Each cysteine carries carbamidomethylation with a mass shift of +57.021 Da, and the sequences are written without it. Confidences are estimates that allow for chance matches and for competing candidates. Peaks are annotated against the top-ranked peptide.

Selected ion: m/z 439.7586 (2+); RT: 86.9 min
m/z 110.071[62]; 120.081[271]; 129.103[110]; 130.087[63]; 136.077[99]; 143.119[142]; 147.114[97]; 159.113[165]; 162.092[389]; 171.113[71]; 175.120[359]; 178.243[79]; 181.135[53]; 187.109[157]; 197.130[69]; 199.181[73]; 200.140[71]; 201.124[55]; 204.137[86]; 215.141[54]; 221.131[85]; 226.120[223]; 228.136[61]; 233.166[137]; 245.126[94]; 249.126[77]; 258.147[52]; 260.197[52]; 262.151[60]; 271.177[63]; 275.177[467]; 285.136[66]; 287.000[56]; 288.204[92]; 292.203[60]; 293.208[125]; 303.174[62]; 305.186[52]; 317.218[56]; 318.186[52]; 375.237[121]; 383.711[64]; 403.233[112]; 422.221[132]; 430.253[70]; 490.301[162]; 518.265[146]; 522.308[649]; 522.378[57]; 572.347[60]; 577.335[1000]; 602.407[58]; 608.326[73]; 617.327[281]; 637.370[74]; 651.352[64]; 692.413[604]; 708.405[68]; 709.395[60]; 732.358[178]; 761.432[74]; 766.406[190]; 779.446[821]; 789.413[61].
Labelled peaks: {"y(1)": 175.120, "y(2)": 262.151, "y(3)": 375.237, "y(4)": 522.308, "y(6)": 692.413, "y(7)": 779.446, "b(2)": 187.109, "y(2)-NH3": 245.126, "y(7)-H2O": 761.432, "b(3)-H2O": 226.120, "a(2)": 159.113, "SGI internal": 258.147, "imm. F": 120.081}
Rank 1: VSGIFISR
Reliability: 0.99
Elemental formula: C40H67N11O11
Intensity explained: 38%
Cleavages seen: 6 of 7
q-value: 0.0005
Source protein: Partitioning defective protein 6 (par-6, Q9NAN2)
Location: 188-195
Stretches of unproven order: G3-I4

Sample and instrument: The sample comes from Caenorhabditis elegans. Sample details: material: whole body; genotype: wild type; treatment: Pseudomonas lurida MYb11; time: 12 h post L4 (young adult); medium: peptone-free medium plates. Digestion of the proteins employed trypsin. Acquisition: HCD on Orbitrap Fusion Lumos.